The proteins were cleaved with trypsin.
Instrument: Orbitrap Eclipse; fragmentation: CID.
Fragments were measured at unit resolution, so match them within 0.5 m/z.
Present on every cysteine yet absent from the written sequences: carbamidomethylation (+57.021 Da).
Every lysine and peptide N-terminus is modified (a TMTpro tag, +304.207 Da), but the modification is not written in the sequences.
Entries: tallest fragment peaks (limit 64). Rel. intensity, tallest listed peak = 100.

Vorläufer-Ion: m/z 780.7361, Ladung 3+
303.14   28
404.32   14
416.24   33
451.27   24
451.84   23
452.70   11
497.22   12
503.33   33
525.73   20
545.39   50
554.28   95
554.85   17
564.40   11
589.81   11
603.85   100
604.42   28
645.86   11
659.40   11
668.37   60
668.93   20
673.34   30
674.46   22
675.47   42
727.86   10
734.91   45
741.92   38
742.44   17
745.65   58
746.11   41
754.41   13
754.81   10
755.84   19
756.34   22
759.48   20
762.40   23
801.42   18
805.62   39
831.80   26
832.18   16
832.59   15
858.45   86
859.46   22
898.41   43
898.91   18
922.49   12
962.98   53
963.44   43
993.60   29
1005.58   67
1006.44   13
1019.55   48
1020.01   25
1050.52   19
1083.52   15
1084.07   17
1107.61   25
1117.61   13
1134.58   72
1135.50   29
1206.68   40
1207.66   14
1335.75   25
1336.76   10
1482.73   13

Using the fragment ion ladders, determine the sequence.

At charge 3+, a precursor m/z of 780.7361 gives a neutral mass of 2339.186 Da.

y ions read from the C-terminal end; the starting point is water plus a proton (19.018):
y2 303.14: +284.12 = a mass that would fit F + H, or H + M(+15.99), or Q + R
y3 416.24: +113.10 = L/I
y4 545.39: +129.15 = E
y5 673.34: +127.95 = Q
y6 801.42: +128.08 = Q
y7 858.45: +57.03 = G
y8 1005.58: +147.13 = F
y9 1134.58: +129.00 = E
Remainder from the last y ion to MH+: 1205.61 = a gap (residues unknown)

b series, read from the N-terminus, starting from a proton (1.007):
b1 404.32: +403.31 = V with the terminal +304.21
b2 503.33: +99.01 = V
b3 604.42: +101.09 = T
b4 675.47: +71.05 = A
b5 762.40: +86.93 = S
b6 922.49: +160.09 = C(+57.02)
b7 993.60: +71.11 = A
b8 1050.52: +56.92 = G
b9 1107.61: +57.09 = G
b10 1206.68: +99.07 = V
b11 1335.75: +129.07 = E
b12 1482.73: +146.98 = F

From these steps alone: VVTASCAGGVEFGQQEL[284.12]. Any L could be I.

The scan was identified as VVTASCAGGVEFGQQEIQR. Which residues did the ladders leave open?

284.12 Da is QR, whose residues add up to 284.160.
Whole peptide: calculated 2339.186 Da, measured 2339.186.

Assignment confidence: very strong
Ion assignments: 303.14 -> y2 | 404.32 -> b1 | 416.24 -> y3 | 503.33 -> b2 | 545.39 -> y4 | 554.28 -> b9^2 | 603.85 -> b10^2 | 604.42 -> b3 | 645.86 -> y11^2 | 659.40 -> b11-H2O^2 | 668.37 -> b11^2 | 673.34 -> y5 | 675.47 -> b4 | 741.92 -> b12^2 | 762.40 -> b5 | 801.42 -> y6 | 858.45 -> y7 | 859.46 -> y7 isotope | 898.41 -> b15^2 | 922.49 -> b6 | 962.98 -> b16^2 | 993.60 -> b7 | 1005.58 -> y8 | 1006.44 -> y8 isotope | 1019.55 -> b17^2 | 1050.52 -> b8 | 1083.52 -> b18^2 | 1107.61 -> b9 | 1134.58 -> y9 | 1135.50 -> y9 isotope | 1206.68 -> b10 | 1207.66 -> b10 isotope | 1335.75 -> b11 | 1336.76 -> b11 isotope | 1482.73 -> b12